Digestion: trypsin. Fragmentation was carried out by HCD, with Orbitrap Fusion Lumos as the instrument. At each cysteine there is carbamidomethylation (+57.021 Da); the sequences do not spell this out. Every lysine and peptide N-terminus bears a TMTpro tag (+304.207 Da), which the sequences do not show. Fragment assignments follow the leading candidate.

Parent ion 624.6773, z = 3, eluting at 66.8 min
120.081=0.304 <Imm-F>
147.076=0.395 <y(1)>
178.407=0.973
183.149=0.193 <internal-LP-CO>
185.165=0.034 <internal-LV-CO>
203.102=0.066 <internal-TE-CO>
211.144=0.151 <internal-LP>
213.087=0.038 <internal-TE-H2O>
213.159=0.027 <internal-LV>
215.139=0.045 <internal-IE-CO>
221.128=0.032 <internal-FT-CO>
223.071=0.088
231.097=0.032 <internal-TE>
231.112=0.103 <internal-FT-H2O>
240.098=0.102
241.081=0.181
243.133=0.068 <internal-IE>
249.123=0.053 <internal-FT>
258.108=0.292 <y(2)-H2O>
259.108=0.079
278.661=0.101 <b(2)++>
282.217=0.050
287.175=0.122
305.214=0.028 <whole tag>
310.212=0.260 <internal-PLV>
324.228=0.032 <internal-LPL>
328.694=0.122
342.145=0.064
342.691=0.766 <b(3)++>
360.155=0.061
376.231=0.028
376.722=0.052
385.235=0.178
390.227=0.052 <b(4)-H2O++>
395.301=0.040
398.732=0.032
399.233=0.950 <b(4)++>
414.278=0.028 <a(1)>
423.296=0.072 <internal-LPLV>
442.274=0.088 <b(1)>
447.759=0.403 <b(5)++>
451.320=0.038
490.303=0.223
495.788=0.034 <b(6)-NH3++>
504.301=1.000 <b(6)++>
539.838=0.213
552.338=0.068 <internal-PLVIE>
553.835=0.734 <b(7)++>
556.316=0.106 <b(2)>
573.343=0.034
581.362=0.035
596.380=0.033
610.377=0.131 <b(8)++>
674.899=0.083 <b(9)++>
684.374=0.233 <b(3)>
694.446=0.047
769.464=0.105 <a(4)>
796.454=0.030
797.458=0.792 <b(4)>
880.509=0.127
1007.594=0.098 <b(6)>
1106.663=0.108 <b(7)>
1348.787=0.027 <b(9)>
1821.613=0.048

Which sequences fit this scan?
HNQLPLVIEFTEQ, almost certain

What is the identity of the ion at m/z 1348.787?
It is b(9) at m/z 1348.787: the first 9 residues (HNQLPLVIE), charge 1+.

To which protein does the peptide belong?
Protein disulfide-isomerase (P4HB, P07237), residues 231 to 243.

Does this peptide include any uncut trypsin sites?
Zero.